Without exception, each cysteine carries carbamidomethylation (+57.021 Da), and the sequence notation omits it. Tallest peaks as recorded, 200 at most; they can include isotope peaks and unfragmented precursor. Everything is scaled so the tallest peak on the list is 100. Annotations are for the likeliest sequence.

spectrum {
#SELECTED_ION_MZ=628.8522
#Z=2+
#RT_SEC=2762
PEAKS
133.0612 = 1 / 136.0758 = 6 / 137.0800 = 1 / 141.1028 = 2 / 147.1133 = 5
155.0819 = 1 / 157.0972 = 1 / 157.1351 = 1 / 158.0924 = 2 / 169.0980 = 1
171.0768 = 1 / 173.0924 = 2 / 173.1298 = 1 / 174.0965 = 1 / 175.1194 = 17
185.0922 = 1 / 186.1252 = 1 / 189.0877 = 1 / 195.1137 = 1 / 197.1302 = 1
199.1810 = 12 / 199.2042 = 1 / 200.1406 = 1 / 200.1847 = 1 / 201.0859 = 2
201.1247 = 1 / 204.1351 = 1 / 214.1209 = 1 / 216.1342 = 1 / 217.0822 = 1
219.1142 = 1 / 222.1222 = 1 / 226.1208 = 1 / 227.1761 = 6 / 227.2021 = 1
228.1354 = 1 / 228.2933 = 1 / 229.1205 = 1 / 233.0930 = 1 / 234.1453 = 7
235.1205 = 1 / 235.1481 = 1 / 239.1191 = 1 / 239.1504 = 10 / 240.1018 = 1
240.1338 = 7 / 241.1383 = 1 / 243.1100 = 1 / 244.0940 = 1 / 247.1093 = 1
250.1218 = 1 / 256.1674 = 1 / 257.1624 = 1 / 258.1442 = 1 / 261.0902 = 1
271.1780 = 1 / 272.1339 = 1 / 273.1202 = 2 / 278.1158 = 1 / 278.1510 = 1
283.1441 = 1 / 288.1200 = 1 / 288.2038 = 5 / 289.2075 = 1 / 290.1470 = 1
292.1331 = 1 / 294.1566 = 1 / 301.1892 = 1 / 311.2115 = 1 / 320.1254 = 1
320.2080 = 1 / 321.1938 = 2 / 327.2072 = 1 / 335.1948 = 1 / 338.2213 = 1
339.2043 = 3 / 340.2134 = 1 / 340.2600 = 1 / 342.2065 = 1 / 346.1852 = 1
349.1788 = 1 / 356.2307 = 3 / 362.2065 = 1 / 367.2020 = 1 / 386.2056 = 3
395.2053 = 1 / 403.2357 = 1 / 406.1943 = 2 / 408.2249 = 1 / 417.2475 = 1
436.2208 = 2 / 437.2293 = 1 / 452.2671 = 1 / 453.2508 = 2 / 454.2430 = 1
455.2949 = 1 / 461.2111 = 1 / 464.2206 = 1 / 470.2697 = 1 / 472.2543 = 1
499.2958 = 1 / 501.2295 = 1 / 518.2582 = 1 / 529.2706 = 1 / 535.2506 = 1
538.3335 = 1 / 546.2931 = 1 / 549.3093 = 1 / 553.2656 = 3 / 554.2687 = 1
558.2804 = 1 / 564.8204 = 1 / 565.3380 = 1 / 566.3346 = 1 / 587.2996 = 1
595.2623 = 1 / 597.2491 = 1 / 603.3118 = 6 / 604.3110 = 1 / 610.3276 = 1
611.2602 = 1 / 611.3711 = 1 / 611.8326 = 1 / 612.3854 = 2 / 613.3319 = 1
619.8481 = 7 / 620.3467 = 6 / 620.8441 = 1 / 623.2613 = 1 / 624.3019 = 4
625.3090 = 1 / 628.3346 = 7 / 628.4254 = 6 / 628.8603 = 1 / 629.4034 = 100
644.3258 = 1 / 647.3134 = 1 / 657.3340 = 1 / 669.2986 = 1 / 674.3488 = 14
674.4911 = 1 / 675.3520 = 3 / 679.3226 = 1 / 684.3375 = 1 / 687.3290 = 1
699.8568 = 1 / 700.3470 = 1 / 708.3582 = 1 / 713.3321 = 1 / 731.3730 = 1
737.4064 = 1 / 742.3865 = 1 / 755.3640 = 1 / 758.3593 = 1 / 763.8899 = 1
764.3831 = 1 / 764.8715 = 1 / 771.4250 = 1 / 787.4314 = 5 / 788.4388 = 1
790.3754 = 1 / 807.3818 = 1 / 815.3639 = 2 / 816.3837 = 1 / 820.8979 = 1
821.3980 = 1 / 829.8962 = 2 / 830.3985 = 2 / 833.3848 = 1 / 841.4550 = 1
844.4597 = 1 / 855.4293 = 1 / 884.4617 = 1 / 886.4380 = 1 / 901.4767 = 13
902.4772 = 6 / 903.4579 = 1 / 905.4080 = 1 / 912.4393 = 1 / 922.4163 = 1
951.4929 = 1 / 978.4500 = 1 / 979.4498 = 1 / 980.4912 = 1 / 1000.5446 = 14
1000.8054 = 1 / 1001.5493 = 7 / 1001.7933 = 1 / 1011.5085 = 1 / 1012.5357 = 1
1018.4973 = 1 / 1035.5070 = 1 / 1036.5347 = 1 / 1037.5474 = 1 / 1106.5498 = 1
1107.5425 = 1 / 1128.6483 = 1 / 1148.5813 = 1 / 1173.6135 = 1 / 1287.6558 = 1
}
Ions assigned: y1 = 175.1194; y2 = 288.2038; y3 = 417.2475; y4 = 546.2931; y5 = 603.3118; y6 = 674.3488; y7 = 787.4314; y8 = 901.4767; y9 = 1000.5446; y10 = 1128.6483; y10 2+ = 564.8204; b2 = 257.1624; b3 = 356.2307; b4 = 470.2697; y1-NH3 = 158.0924; y2-NH3 = 271.1780; b2-H2O = 239.1504; b2-NH3 = 240.1338; b3-H2O = 338.2213; b3-NH3 = 339.2043; b4-H2O = 452.2671; b4-NH3 = 453.2508; b5-NH3 = 566.3346; b9-H2O = 951.4929; precursor-H2O 2+ = 619.8481; internal VN-CO = 186.1252; internal NI-CO = 200.1406; internal VN = 214.1209; internal NI = 228.1354; b2-NH3 13C = 241.1383; y2 13C = 289.2075; y5 13C = 604.3110; precursor-H2O 2+ 13C = 620.3467; precursor-H2O 2+ 13C2 = 620.8441; y6 13C = 675.3520; y7 13C = 788.4388; y8 13C = 902.4772; y9 13C = 1001.5493
Hits:
#1 QKVNIAGEEIR	0.99
Mass error: +1.1 ppm; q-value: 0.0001; Observed mass: 1255.690 Da; Order not shown by the fragments: none

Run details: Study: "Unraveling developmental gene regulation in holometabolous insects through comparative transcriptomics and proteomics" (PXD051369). Organism of origin: Bombyx mori. Digested with trypsin. Instrument and fragmentation method: Orbitrap Exploris 480, HCD.